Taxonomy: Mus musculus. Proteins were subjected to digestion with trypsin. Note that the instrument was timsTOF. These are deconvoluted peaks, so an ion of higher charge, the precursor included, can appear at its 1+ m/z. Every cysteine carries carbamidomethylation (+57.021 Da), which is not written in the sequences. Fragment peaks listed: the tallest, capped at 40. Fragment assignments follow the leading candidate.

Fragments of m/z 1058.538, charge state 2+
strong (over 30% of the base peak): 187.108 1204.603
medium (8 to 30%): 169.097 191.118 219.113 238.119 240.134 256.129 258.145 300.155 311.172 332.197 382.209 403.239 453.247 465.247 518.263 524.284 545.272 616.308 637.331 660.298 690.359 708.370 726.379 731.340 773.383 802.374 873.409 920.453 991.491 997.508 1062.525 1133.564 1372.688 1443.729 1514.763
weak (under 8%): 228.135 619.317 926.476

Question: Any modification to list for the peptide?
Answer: Negative.

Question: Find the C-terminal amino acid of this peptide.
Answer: A, alanine.

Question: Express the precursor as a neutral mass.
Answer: 2115.061 Da, the result of (m/z minus 1.00728) times 2.

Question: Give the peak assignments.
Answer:
mz,ion
187.108,y(2)
258.145,y(3)
219.113,b(2)
332.197,b(3)
403.239,b(4)
518.263,b(5)
773.383,b(8)
920.453,b(9)
991.491,b(10)
1062.525,b(11)
1133.564,b(12)
1204.603,b(13)
1372.688,b(15)
1443.729,b(16)
1514.763,b(17)
169.097,y(2)-H2O
240.134,y(3)-H2O
311.172,y(4)-H2O
726.379,y(9)-H2O
191.118,a(2)
238.119,internal PSA-H2O
256.129,internal PSA
300.155,internal LAD
382.209,internal PAAAA
545.272,internal PSAFAA

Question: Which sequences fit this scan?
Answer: AFLADPSAFAAAAPAAAATTAAPA, firm, 99%